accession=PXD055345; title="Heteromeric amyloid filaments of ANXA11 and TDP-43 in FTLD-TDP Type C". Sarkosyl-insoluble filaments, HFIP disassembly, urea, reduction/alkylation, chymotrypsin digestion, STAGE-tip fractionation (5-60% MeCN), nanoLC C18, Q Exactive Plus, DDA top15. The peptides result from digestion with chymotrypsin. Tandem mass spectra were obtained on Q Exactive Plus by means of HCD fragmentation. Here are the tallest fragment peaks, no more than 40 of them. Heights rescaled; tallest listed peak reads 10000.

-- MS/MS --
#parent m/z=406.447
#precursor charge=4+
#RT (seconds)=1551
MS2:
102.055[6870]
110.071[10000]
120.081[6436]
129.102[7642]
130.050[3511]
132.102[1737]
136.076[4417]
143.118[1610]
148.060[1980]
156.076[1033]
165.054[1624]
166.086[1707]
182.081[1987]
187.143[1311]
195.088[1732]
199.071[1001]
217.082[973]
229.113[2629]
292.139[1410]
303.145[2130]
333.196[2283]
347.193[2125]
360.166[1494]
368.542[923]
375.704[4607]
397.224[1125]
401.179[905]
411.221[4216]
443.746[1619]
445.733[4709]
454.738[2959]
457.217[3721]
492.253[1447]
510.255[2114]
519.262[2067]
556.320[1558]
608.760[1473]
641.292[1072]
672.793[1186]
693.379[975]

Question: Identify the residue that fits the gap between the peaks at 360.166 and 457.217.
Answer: The spacing comes out at 97.051. That corresponds to proline (P), residue mass 97.053.

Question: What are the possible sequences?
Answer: SRAQLHGASEEPGHF 99%

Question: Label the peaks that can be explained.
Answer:
immonium E: 102.06
immonium H: 110.07
immonium F: 120.08
y1: 166.09
HG internal: 195.09
SE-H2O internal: 199.07
SE internal: 217.08
y4++: 229.11
PGH internal: 292.14
y2: 303.15
b6++: 347.19
y3: 360.17
b7++: 375.70
b8++: 411.22
b9-H2O++: 445.73
b9++: 454.74
y4: 457.22
b10-H2O++: 510.26
b10++: 519.26
b5: 556.32
b6: 693.38

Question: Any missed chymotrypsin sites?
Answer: It contains 1, located after L5.

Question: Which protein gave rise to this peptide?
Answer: Basement membrane-specific heparan sulfate proteoglycan core protein (HSPG2, P98160), residues 939 to 953.

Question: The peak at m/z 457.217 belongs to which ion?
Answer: The ion at m/z 457.217 is y4, corresponding to the last 4 residues (PGHF), charge 1+.